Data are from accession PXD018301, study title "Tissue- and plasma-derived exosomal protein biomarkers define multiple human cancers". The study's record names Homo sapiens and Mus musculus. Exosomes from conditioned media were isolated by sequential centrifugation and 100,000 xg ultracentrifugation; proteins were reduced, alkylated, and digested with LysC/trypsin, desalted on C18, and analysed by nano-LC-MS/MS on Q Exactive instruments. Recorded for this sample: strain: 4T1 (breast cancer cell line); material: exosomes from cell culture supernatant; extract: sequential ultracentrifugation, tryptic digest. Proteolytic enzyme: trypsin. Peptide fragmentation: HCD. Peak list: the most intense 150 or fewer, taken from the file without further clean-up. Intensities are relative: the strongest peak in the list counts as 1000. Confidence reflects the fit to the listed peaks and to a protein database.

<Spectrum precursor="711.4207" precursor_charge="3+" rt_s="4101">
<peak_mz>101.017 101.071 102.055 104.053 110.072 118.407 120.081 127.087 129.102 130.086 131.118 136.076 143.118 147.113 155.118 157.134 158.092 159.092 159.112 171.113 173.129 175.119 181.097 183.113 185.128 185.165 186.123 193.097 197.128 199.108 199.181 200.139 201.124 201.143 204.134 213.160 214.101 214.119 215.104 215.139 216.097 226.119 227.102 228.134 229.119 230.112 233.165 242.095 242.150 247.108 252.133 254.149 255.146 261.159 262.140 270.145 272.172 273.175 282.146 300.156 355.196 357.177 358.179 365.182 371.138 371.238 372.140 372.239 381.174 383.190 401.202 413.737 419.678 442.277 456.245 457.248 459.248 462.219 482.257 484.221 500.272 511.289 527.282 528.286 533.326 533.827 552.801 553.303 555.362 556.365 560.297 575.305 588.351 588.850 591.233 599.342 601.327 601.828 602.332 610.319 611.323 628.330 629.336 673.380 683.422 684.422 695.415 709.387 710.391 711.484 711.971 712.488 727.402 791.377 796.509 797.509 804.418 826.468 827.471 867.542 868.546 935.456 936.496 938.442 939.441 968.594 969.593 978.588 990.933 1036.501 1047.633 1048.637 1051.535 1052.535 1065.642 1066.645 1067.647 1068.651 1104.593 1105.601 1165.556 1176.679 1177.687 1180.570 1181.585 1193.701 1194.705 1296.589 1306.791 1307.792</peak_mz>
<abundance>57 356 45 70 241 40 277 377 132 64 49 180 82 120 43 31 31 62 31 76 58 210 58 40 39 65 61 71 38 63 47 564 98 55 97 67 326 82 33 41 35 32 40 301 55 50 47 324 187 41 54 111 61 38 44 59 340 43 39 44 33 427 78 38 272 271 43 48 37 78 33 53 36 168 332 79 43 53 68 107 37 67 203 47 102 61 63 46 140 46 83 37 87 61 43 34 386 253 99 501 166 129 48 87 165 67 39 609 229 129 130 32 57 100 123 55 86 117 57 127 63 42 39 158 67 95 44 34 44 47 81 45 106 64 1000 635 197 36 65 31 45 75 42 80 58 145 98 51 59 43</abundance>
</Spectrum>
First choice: [Carbamidomethyl]-AVEVATVVIQPTALQLAVPR (prob. 70%)
Measured neutral mass: 2131.240 Da
Peak labels: 175.119 -> y1 +R | 272.172 -> y2 +P | 371.238 -> y3 +V | 186.123 -> y3++ | 442.277 -> y4 +A | 555.362 -> y5 +L | 683.422 -> y6 +Q | 796.509 -> y7 +L | 867.542 -> y8 +A | 968.594 -> y9 +T | 1065.642 -> y10 +P | 533.326 -> y10++ | 1193.701 -> y11 +Q | 1306.791 -> y12 +I | 228.134 -> b2 +[Carbamidomethyl]-AV | 357.177 -> b3 +E | 456.245 -> b4 +V | 527.282 -> b5 +A | 628.330 -> b6 +T | 727.402 -> b7 +V | 826.468 -> b8 +V | 158.092 -> y1-NH3 | 255.146 -> y2-NH3 | 1047.633 -> y10-H2O | 1176.679 -> y11-NH3 | 588.351 -> y11-H2O++ | 610.319 -> b6-H2O | 709.387 -> b7-H2O | 101.071 -> a1 | 200.139 -> a2 | 143.118 -> internal VA-CO | 157.134 -> internal AL-CO | 171.113 -> internal VA | 173.129 -> internal TV-CO | 181.097 -> internal PT-H2O | 183.113 -> internal TV-H2O | 185.128 -> internal AL | 185.165 -> internal VI-CO | 197.128 -> internal VP | 199.108 -> internal PT | 201.124 -> internal TV | 213.160 -> internal VI | 226.119 -> internal QP | 229.119 -> internal VE | 242.150 -> internal IQ | 252.133 -> internal PTA-H2O | 270.145 -> internal PTA | 282.146 -> internal EVA-H2O | 300.156 -> internal EVA | 401.202 -> internal EVAT | 511.289 -> internal PTALQ | 102.055 -> E immonium | 201.143 -> a2 13C | 273.175 -> y2 13C | 358.179 -> b3 13C | 372.239 -> y3 13C | 457.248 -> b4 13C | 528.286 -> b5 13C | 533.827 -> y10++ 13C | 556.365 -> y5 13C | 588.850 -> y11-H2O++ 13C | 611.323 -> b6-H2O 13C | 629.336 -> b6 13C | 684.422 -> y6 13C | 710.391 -> b7-H2O 13C | 797.509 -> y7 13C | 827.471 -> b8 13C | 868.546 -> y8 13C | 969.593 -> y9 13C | 1048.637 -> y10-H2O 13C | 1066.645 -> y10 13C | 1067.647 -> y10 13C2 | 1068.651 -> y10 13C3 | 1177.687 -> y11-NH3 13C | 1194.705 -> y11 13C | 1307.792 -> y12 13C